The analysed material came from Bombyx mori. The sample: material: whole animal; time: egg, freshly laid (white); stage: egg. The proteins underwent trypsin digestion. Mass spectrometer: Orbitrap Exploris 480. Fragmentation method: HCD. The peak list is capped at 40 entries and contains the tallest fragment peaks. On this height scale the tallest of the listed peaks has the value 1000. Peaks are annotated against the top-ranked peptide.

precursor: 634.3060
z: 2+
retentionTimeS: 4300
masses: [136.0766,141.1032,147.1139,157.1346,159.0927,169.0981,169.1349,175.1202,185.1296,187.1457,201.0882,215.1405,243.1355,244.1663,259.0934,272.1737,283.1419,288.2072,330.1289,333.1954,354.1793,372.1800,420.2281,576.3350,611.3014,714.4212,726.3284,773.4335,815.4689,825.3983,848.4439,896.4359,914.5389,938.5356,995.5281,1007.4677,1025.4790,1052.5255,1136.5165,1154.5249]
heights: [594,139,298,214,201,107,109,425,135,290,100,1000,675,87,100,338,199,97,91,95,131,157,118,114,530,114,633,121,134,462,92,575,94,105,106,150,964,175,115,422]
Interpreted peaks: y1 = 175.1202 | y2 = 288.2072 | y4 = 611.3014 | y5 = 726.3284 | y6 = 825.3983 | y7 = 896.4359 | y8 = 1025.4790 | y9 = 1154.5249 | b2 = 243.1355 | b3 = 372.1800 | y8-18 = 1007.4677 | y9-18 = 1136.5165 | a2 = 215.1405 | int. EA = 201.0882 | int. EE = 259.0934 | Y immonium = 136.0766
Shortlist:
1. IEEAVDC(cam)YLR | 0.99
PTMs: carbamidomethylation on C7
Monoisotopic mass: 1266.5914 Da
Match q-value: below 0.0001
Source protein: Alpha-soluble NSF attachment protein (101743209, A0A8R2AG35)
Position in protein: 36-45
Species: Bombyx mori
Precursor neutral mass: 1266.597 Da
Order not shown by the fragments: C7-Y8